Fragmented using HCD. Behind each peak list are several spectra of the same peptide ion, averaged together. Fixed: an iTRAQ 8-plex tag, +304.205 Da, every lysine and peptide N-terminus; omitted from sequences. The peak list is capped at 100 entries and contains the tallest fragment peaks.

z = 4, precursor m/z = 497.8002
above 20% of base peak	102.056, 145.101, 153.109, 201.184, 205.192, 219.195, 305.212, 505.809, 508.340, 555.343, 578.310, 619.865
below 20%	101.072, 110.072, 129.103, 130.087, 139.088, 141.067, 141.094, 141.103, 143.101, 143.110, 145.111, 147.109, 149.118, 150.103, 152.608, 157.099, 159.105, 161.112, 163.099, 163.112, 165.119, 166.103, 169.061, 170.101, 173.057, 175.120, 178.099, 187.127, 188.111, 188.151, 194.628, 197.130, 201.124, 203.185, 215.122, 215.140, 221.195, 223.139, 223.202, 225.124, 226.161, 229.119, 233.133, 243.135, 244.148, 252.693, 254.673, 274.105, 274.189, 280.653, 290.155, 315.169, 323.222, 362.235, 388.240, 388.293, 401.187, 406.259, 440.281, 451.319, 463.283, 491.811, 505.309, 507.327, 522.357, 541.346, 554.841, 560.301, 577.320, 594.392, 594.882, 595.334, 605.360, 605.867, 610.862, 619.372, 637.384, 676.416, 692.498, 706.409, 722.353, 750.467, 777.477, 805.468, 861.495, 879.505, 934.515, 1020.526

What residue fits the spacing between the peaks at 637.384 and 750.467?
Between the peaks lies a gap of 113.083, matching leucine or isoleucine (L/I), for which the residue mass is 113.084.

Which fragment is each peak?
y1 = 451.319, y1++ = 226.161, y2 = 508.340, y2++ = 254.673, y3 = 637.384, y4 = 750.467, y5 = 879.505, b1 = 406.259, b2 = 463.283, b3 = 578.310, b4++ = 505.809, b5++ = 555.343, b6++ = 619.865, y3-H2O = 619.372, y5-H2O = 861.495, b3-H2O = 560.301, b6-H2O++ = 610.862, int GDK = 605.360, imm. E = 102.056, cleaved tag = 305.212

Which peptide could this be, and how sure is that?
  TGDKVELEGK (near certain, 99%)

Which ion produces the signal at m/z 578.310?
That's b3 at m/z 578.310, in other words the first 3 residues (TGD), charge 1+.

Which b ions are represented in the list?
b1, b2, b3, b4, b5 and b6.